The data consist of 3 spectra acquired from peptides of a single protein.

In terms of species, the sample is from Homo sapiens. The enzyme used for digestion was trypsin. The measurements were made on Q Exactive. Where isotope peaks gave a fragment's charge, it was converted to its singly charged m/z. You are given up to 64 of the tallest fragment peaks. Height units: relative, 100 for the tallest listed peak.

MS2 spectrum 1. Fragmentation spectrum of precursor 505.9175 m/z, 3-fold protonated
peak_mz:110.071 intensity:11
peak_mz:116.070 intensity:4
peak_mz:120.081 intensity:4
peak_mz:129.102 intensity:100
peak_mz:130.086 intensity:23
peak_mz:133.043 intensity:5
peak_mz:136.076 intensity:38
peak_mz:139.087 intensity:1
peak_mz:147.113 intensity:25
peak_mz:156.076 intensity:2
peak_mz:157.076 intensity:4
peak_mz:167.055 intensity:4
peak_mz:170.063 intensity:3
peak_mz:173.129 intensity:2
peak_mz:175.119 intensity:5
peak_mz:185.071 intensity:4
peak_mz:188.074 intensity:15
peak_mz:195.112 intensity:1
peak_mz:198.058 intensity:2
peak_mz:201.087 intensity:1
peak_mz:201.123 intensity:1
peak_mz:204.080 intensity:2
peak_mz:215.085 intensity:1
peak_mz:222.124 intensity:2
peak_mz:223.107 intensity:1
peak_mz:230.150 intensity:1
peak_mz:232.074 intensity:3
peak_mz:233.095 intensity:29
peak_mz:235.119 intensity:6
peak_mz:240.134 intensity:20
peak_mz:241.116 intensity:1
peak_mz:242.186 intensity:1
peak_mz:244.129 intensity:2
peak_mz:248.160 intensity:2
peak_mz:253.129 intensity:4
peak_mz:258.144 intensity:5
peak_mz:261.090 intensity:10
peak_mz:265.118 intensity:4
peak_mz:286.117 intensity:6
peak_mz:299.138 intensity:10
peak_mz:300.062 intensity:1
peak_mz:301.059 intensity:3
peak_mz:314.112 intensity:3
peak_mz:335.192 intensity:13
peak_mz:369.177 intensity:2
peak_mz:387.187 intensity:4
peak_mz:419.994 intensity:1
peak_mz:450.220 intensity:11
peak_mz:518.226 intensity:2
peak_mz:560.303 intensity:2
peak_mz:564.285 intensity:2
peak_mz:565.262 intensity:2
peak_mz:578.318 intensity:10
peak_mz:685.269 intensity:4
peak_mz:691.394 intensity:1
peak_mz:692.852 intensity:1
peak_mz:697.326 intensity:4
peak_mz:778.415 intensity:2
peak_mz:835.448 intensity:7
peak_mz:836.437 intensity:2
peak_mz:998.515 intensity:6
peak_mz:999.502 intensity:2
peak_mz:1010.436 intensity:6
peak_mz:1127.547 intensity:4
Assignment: MEKEYGSLKDSTK
Probability: 99%
Annotation:
peak_mz:110.071 intensity:11 id:?
peak_mz:116.070 intensity:4 id:y2-NH3++
peak_mz:120.081 intensity:4 id:?
peak_mz:129.102 intensity:100 id:y1-H2O
peak_mz:130.086 intensity:23 id:y1-NH3
peak_mz:133.043 intensity:5 id:?
peak_mz:136.076 intensity:38 id:imm(Y)
peak_mz:139.087 intensity:1 id:?
peak_mz:147.113 intensity:25 id:y1
peak_mz:156.076 intensity:2 id:?
peak_mz:157.076 intensity:4 id:?
peak_mz:167.055 intensity:4 id:?
peak_mz:170.063 intensity:3 id:?
peak_mz:173.129 intensity:2 id:int(SL-CO)
peak_mz:175.119 intensity:5 id:?
peak_mz:185.071 intensity:4 id:?
peak_mz:188.074 intensity:15 id:?
peak_mz:195.112 intensity:1 id:?
peak_mz:198.058 intensity:2 id:?
peak_mz:201.087 intensity:1 id:?
peak_mz:201.123 intensity:1 id:int(SL)
peak_mz:204.080 intensity:2 id:?
peak_mz:215.085 intensity:1 id:?
peak_mz:222.124 intensity:2 id:?
peak_mz:223.107 intensity:1 id:?
peak_mz:230.150 intensity:1 id:y2-H2O
peak_mz:232.074 intensity:3 id:?
peak_mz:233.095 intensity:29 id:a2
peak_mz:235.119 intensity:6 id:?
peak_mz:240.134 intensity:20 id:int(EK-H2O)
peak_mz:241.116 intensity:1 id:?
peak_mz:242.186 intensity:1 id:int(LK)
peak_mz:244.129 intensity:2 id:int(KD)
peak_mz:248.160 intensity:2 id:y2
peak_mz:253.129 intensity:4 id:?
peak_mz:258.144 intensity:5 id:int(EK)
peak_mz:261.090 intensity:10 id:b2
peak_mz:265.118 intensity:4 id:?
peak_mz:286.117 intensity:6 id:?
peak_mz:299.138 intensity:10 id:?
peak_mz:300.062 intensity:1 id:?
peak_mz:301.059 intensity:3 id:?
peak_mz:314.112 intensity:3 id:?
peak_mz:335.192 intensity:13 id:y3
peak_mz:369.177 intensity:2 id:int(EKE-H2O)
peak_mz:387.187 intensity:4 id:int(EKE)
peak_mz:419.994 intensity:1 id:?
peak_mz:450.220 intensity:11 id:y4
peak_mz:518.226 intensity:2 id:b4
peak_mz:560.303 intensity:2 id:y5-H2O
peak_mz:564.285 intensity:2 id:y10++
peak_mz:565.262 intensity:2 id:?
peak_mz:578.318 intensity:10 id:y5
peak_mz:685.269 intensity:4 id:?
peak_mz:691.394 intensity:1 id:y6
peak_mz:692.852 intensity:1 id:y12++
peak_mz:697.326 intensity:4 id:?
peak_mz:778.415 intensity:2 id:?
peak_mz:835.448 intensity:7 id:y8
peak_mz:836.437 intensity:2 id:?
peak_mz:998.515 intensity:6 id:y9
peak_mz:999.502 intensity:2 id:?
peak_mz:1010.436 intensity:6 id:?
peak_mz:1127.547 intensity:4 id:y10

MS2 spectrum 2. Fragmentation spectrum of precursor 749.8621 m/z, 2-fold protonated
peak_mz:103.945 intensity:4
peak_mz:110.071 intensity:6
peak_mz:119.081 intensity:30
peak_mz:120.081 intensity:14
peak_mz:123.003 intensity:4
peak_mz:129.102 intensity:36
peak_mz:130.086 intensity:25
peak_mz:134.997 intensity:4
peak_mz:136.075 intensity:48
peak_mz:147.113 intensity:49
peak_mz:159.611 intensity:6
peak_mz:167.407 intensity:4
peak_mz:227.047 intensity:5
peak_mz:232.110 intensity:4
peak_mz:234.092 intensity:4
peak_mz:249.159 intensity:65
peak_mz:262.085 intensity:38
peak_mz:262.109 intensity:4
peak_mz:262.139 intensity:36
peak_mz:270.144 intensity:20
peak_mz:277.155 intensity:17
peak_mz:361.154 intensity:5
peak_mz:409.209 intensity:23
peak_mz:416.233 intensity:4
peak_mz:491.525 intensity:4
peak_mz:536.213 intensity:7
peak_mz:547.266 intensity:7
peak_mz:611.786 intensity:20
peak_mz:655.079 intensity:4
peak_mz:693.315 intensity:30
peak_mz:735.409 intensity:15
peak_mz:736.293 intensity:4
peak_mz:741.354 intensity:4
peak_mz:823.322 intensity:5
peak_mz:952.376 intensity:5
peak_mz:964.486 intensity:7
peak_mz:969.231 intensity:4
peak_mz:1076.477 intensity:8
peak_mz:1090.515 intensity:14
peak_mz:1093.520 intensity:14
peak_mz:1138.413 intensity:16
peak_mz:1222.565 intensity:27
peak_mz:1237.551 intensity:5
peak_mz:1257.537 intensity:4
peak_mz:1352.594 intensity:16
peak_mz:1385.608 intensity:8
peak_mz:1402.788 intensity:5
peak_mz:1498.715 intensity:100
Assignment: IYEENDRAVFDK
Probability: 99%
Annotation:
peak_mz:103.945 intensity:4 id:?
peak_mz:110.071 intensity:6 id:?
peak_mz:119.081 intensity:30 id:?
peak_mz:120.081 intensity:14 id:imm(F)
peak_mz:123.003 intensity:4 id:?
peak_mz:129.102 intensity:36 id:y1-H2O
peak_mz:130.086 intensity:25 id:y1-NH3
peak_mz:134.997 intensity:4 id:?
peak_mz:136.075 intensity:48 id:imm(Y)
peak_mz:147.113 intensity:49 id:y1
peak_mz:159.611 intensity:6 id:?
peak_mz:167.407 intensity:4 id:?
peak_mz:227.047 intensity:5 id:?
peak_mz:232.110 intensity:4 id:?
peak_mz:234.092 intensity:4 id:?
peak_mz:249.159 intensity:65 id:a2
peak_mz:262.085 intensity:38 id:?
peak_mz:262.109 intensity:4 id:?
peak_mz:262.139 intensity:36 id:y2
peak_mz:270.144 intensity:20 id:?
peak_mz:277.155 intensity:17 id:b2
peak_mz:361.154 intensity:5 id:?
peak_mz:409.209 intensity:23 id:y3
peak_mz:416.233 intensity:4 id:?
peak_mz:491.525 intensity:4 id:?
peak_mz:536.213 intensity:7 id:?
peak_mz:547.266 intensity:7 id:y9++
peak_mz:611.786 intensity:20 id:y10++
peak_mz:655.079 intensity:4 id:?
peak_mz:693.315 intensity:30 id:y11++
peak_mz:735.409 intensity:15 id:y6
peak_mz:736.293 intensity:4 id:?
peak_mz:741.354 intensity:4 id:prec-NH3++
peak_mz:823.322 intensity:5 id:?
peak_mz:952.376 intensity:5 id:?
peak_mz:964.486 intensity:7 id:y8
peak_mz:969.231 intensity:4 id:?
peak_mz:1076.477 intensity:8 id:?
peak_mz:1090.515 intensity:14 id:b9
peak_mz:1093.520 intensity:14 id:y9
peak_mz:1138.413 intensity:16 id:?
peak_mz:1222.565 intensity:27 id:y10
peak_mz:1237.551 intensity:5 id:?
peak_mz:1257.537 intensity:4 id:?
peak_mz:1352.594 intensity:16 id:b11
peak_mz:1385.608 intensity:8 id:y11
peak_mz:1402.788 intensity:5 id:?
peak_mz:1498.715 intensity:100 id:prec

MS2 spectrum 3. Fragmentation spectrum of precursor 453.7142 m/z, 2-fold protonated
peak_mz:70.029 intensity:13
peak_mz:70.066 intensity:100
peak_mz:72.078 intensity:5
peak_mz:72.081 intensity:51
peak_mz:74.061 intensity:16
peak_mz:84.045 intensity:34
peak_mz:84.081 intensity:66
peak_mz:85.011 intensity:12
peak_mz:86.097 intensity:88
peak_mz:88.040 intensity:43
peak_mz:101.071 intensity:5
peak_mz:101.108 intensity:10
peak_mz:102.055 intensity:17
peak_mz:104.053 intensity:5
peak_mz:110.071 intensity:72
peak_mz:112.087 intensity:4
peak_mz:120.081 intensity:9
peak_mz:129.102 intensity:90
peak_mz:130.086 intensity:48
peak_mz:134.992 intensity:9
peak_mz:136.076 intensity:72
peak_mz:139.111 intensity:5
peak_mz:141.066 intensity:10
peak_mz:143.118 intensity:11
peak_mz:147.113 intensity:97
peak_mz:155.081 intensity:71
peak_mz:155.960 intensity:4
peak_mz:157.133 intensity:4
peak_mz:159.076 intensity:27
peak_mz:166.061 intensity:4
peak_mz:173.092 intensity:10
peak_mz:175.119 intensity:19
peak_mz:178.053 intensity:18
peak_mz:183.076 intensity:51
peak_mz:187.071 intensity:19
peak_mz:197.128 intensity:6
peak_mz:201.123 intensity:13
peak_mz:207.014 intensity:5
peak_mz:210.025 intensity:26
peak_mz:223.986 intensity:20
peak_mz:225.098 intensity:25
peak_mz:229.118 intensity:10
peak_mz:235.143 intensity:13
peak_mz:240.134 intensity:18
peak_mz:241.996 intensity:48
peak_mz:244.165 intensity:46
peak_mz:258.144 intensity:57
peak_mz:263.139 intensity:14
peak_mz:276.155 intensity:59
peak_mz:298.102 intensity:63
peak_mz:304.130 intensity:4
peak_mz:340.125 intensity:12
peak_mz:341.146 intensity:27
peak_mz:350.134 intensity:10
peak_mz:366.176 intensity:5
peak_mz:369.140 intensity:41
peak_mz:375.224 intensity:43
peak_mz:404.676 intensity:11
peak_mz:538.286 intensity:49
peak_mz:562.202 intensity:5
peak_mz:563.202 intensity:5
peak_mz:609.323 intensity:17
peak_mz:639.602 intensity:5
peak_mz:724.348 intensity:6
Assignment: (-17.03)-QADAYVEK
Probability: 99%
Annotation:
peak_mz:70.029 intensity:13 id:?
peak_mz:70.066 intensity:100 id:?
peak_mz:72.078 intensity:5 id:?
peak_mz:72.081 intensity:51 id:imm(V)
peak_mz:74.061 intensity:16 id:?
peak_mz:84.045 intensity:34 id:a1
peak_mz:84.081 intensity:66 id:imm(K-NH3)
peak_mz:85.011 intensity:12 id:?
peak_mz:86.097 intensity:88 id:?
peak_mz:88.040 intensity:43 id:imm(D)
peak_mz:101.071 intensity:5 id:imm(Q)
peak_mz:101.108 intensity:10 id:imm(K)
peak_mz:102.055 intensity:17 id:imm(E)
peak_mz:104.053 intensity:5 id:?
peak_mz:110.071 intensity:72 id:?
peak_mz:112.087 intensity:4 id:?
peak_mz:120.081 intensity:9 id:?
peak_mz:129.102 intensity:90 id:y1-H2O
peak_mz:130.086 intensity:48 id:y1-NH3
peak_mz:134.992 intensity:9 id:?
peak_mz:136.076 intensity:72 id:imm(Y)
peak_mz:139.111 intensity:5 id:?
peak_mz:141.066 intensity:10 id:?
peak_mz:143.118 intensity:11 id:?
peak_mz:147.113 intensity:97 id:y1
peak_mz:155.081 intensity:71 id:a2
peak_mz:155.960 intensity:4 id:?
peak_mz:157.133 intensity:4 id:?
peak_mz:159.076 intensity:27 id:int(AD-CO)
peak_mz:166.061 intensity:4 id:?
peak_mz:173.092 intensity:10 id:?
peak_mz:175.119 intensity:19 id:?
peak_mz:178.053 intensity:18 id:?
peak_mz:183.076 intensity:51 id:b2
peak_mz:187.071 intensity:19 id:int(AD)
peak_mz:197.128 intensity:6 id:?
peak_mz:201.123 intensity:13 id:int(VE-CO)
peak_mz:207.014 intensity:5 id:?
peak_mz:210.025 intensity:26 id:?
peak_mz:223.986 intensity:20 id:?
peak_mz:225.098 intensity:25 id:?
peak_mz:229.118 intensity:10 id:int(VE)
peak_mz:235.143 intensity:13 id:int(YV-CO)
peak_mz:240.134 intensity:18 id:?
peak_mz:241.996 intensity:48 id:?
peak_mz:244.165 intensity:46 id:?
peak_mz:258.144 intensity:57 id:y2-H2O
peak_mz:263.139 intensity:14 id:int(YV)
peak_mz:276.155 intensity:59 id:y2
peak_mz:298.102 intensity:63 id:b3
peak_mz:304.130 intensity:4 id:?
peak_mz:340.125 intensity:12 id:?
peak_mz:341.146 intensity:27 id:a4
peak_mz:350.134 intensity:10 id:int(DAY)
peak_mz:366.176 intensity:5 id:?
peak_mz:369.140 intensity:41 id:b4
peak_mz:375.224 intensity:43 id:y3
peak_mz:404.676 intensity:11 id:?
peak_mz:538.286 intensity:49 id:y4
peak_mz:562.202 intensity:5 id:?
peak_mz:563.202 intensity:5 id:?
peak_mz:609.323 intensity:17 id:y5
peak_mz:639.602 intensity:5 id:?
peak_mz:724.348 intensity:6 id:y6

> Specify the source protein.
Secretogranin-3 (SCG3, Q8WXD2).

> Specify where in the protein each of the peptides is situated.
IYEENDRAVFDK (159-170), MEKEYGSLKDSTK (376-388), QADAYVEK (443-450).

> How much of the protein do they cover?
covered=33; length=468 residues; coverage=7%